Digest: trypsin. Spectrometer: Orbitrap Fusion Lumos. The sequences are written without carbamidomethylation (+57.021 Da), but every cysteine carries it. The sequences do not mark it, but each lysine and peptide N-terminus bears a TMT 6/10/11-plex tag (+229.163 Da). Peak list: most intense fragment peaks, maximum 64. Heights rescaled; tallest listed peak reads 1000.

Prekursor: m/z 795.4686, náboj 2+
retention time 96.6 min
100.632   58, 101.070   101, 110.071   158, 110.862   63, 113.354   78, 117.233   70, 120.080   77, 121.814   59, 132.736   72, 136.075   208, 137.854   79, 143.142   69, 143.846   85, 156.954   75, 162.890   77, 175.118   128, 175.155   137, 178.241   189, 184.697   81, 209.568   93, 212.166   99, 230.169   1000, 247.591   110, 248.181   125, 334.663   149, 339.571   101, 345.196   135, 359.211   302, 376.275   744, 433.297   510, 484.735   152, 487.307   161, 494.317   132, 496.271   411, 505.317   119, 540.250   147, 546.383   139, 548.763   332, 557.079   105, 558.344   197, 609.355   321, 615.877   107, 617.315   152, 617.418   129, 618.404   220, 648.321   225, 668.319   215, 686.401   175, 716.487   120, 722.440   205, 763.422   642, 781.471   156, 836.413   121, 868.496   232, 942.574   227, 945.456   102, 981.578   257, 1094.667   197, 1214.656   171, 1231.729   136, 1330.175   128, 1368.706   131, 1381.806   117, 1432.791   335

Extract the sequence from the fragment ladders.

The precursor is at m/z 795.4686, its charge is 2+, and its neutral mass is 1588.923 Da.

Starting from water plus a proton (19.018), the y series reads from the C-terminus:
y1 376.275: +357.257 = K(+229.16)
y2 505.317: +129.042 = E
y3 618.404: +113.087 = L/I
y4 781.471: +163.067 = Y
y5 868.496: +87.025 = S
y6 981.578: +113.082 = L/I
y7 1094.667: +113.089 = L/I
y8 1231.729: +137.062 = H
From the last y ion to the whole peptide (MH+): 358.20 = E with the terminal +229.16

The b series is read from the N-terminus and starts from a proton (1.007):
b1 359.211: +358.204 = E with the terminal +229.16
b2 496.271: +137.060 = H
b3 609.355: +113.084 = L/I
b4 722.440: +113.085 = L/I
b ion 1214.656: +492.216 = residues not identified by this step
Delta (MH+ - H2O - last b): 357.26 = K(+229.16)

We match the spectrum to EHLLSYLEK, calculated mass 1588.923 Da. The mass differences alone cannot distinguish L from I.

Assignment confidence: firm, 99%
Assigned peaks:
m/z 110.071: H immonium
m/z 136.075: Y immonium
m/z 230.169: intact tag
m/z 359.211: b1
m/z 376.275: y1
m/z 487.307: y2-H2O
m/z 496.271: b2
m/z 505.317: y2
m/z 609.355: b3
m/z 618.404: y3
m/z 722.440: b4
m/z 781.471: y4
m/z 868.496: y5
m/z 981.578: y6
m/z 1094.667: y7
m/z 1214.656: b8
m/z 1231.729: y8